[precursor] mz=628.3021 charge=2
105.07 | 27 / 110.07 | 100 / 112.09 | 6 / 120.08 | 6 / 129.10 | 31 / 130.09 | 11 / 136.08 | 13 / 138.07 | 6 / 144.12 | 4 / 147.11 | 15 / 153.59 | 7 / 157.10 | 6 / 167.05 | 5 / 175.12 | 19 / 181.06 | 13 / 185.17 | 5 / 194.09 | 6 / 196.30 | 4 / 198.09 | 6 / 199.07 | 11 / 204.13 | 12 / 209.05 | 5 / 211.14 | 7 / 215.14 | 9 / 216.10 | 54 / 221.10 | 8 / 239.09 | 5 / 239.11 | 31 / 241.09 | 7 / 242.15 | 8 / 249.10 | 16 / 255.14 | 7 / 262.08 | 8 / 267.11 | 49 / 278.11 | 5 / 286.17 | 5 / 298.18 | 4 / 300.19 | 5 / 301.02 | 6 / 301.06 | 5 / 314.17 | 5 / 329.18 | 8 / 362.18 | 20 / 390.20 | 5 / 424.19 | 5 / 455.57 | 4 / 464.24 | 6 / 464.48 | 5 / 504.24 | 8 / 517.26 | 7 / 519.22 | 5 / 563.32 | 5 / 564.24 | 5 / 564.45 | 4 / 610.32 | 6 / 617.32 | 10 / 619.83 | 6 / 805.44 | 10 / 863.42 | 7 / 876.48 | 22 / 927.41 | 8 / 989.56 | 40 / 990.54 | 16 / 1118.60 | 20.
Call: SQIYM(+15.99)INADGK
P(correct): 0.99
Molecular formula: C53H86N14O19S
Mass error: -1.4 ppm
Protein: Protein TolB (tolB, A0A0K2GGW8)
Position in protein: 411-421
Precursor neutral mass: 1254.590 Da
Residues the ladder does not order: S1-Q2, Y4-M5, A8-D9
Peak annotations: {"129.10": "y1-H2O", "130.09": "y1-NH3", "136.08": "Y immonium", "147.11": "y1", "198.09": "b2-H2O", "199.07": "b2-NH3", "204.13": "y2", "216.10": "b2", "329.18": "b3", "390.20": "y4", "424.19": "IYM(+15.99) internal", "504.24": "y5", "617.32": "y6", "863.42": "y8-CH4SO"}
Probably mixed in: HELAEIVSTTR, charge 2, m/z 628.33; its peaks: y1 175.12, b2 267.11, y4 464.24, y7 805.44, y8 876.48, y9 989.56, y10 1118.60

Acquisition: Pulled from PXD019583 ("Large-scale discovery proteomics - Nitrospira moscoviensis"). Derived from Nitrospira moscoviensis. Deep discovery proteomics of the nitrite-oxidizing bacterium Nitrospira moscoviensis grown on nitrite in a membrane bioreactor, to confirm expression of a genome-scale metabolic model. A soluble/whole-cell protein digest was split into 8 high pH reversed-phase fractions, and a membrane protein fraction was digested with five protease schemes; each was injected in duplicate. Sample conditions: run type: fraction series; strain: M-1; genome: NZ_CP011801.1; material: cells; medium: NOB mineral salts medium with nitrite; setting: membrane bioreactor, steady state; extract: soluble protein fraction, high pH reversed-phase fractionated; fraction: high pH fraction 3. The proteins were cleaved with trypsin. Analysis was carried out on Q Exactive.